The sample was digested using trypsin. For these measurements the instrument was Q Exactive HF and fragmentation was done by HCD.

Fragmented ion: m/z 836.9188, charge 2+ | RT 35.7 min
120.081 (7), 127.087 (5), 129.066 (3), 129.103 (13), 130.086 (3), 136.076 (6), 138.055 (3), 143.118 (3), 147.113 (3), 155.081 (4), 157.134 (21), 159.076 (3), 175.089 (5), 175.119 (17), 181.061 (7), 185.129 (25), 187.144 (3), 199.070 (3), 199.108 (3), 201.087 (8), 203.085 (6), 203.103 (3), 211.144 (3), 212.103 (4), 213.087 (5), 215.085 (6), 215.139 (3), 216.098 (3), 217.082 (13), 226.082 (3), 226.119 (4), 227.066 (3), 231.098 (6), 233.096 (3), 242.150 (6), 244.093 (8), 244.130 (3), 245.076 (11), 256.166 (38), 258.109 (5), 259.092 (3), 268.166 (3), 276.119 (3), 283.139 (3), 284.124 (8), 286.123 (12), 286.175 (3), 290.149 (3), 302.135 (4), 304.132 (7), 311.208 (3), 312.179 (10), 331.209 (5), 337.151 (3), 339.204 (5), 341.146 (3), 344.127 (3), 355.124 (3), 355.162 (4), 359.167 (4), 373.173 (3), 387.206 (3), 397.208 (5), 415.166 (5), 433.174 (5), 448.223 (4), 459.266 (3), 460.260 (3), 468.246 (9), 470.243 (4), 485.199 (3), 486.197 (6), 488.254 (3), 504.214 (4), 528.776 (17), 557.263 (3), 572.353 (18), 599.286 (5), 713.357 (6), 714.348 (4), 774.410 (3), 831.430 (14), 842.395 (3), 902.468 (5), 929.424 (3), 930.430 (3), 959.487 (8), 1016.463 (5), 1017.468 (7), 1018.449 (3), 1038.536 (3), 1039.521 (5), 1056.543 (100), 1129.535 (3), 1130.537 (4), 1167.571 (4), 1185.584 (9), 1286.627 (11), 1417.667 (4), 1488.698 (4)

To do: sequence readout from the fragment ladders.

Precursor record: m/z 836.9188 | charge 2+ | neutral mass 1671.823 Da.

The y ions, taken from the C-terminus, build up from water plus a proton (19.018):
y1 175.119: +156.101 = R
y 331.209: +156.090 = a gap that may be R, or G + V (this step gives no order)
y 459.266: +128.057 = Q
y 572.353: +113.087 = L/I
y 774.410: +202.057 = a gap that may be D + S (this step gives no order)
y 831.430: +57.020 = G
y 902.468: +71.038 = A
y 959.487: +57.019 = G
y 1056.543: +97.056 = P
y 1185.584: +129.041 = E
y 1286.627: +101.043 = T
y 1417.667: +131.040 = M
y 1488.698: +71.031 = A
MH+ exceeds the last y ion by 184.13, corresponding to a gap that may be A + L/I (this step gives no order)

Reading the b ions from the N-terminus, with a proton (1.007) as the start:
b2 185.129: +184.122 = a gap that may be A + L/I (this step gives no order)
b3 256.166: +71.037 = A
b4 387.206: +131.040 = M
b5 488.254: +101.048 = T
b7 714.348: +226.094 = a gap that may be E + P (this step gives no order)

Result: {184.122}AMTEPGAG{202.057}LQ{156.090}R, incomplete where a mass is shown. Any L could be I.

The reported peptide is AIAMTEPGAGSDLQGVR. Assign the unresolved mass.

184.122: AI, 184.121 by calculation
202.057: SD, 202.059 by calculation
156.090: GV, 156.090 by calculation
Whole peptide: calculated 1671.825 Da, measured 1671.823.

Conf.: secure, 99%
Assignments:
ion	m/z
y1	175.119
y3	331.209
y4	459.266
y5	572.353
y7	774.410
y8	831.430
y9	902.468
y10	959.487
y11	1056.543
y11^2	528.776
y12	1185.584
y13	1286.627
y14	1417.667
y15	1488.698
b2	185.129
b3	256.166
b4	387.206
b5	488.254
b7	714.348
y11-H2O	1038.536
y11-NH3	1039.521
y12-H2O	1167.571
b5-H2O	470.243
b6-H2O	599.286
a2	157.134
a5	460.260
PG-CO internal	127.087
GA internal	129.066
PG internal	155.081
AM-CO internal	175.089
AM internal	203.085
TE-CO internal	203.103
TE-H2O internal	213.087
MT-H2O internal	215.085
AGS internal	216.098
PGA internal	226.119
TE internal	231.098
MT internal	233.096
LQ internal	242.150
PGAG internal	283.139
EPG internal	284.124
AMT-H2O internal	286.123
AMT internal	304.132
EPGA internal	355.162
GSDL internal	373.173
AMTE internal	433.174
PGAGSD internal	485.199